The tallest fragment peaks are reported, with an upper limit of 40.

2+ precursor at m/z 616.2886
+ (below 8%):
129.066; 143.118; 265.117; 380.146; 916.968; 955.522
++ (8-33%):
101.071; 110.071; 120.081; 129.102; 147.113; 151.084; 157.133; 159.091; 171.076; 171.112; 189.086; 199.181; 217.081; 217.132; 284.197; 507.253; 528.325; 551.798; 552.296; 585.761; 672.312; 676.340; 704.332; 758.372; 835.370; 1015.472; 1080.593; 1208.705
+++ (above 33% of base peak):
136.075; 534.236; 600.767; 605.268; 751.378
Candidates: {"TDYTPFSC[+57.0215]LK": "almost certain, 99%"}
Precursor mass error: +2.9 ppm
Bond coverage: 5 of 9
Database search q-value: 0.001
Measured neutral mass: 1230.563 Da
Assignments: 136.08 (imm(Y)); 751.38 (y6); 217.08 (b2); 129.10 (y1-H2O); 189.09 (a2); 120.08 (imm(F)); 1015.47 (y8); 507.25 (y4); 147.11 (y1); 380.15 (b3)

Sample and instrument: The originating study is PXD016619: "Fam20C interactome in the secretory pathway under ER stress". The sample under study is from Homo sapiens. The sample: strain: HepG2; material: cells; genotype: FLAG-tagged Fam20C overexpression; extract: anti-FLAG immunoprecipitation, in-gel digest. Enzyme: trypsin. The fragmentation method was HCD, and the measurements were made on Q Exactive.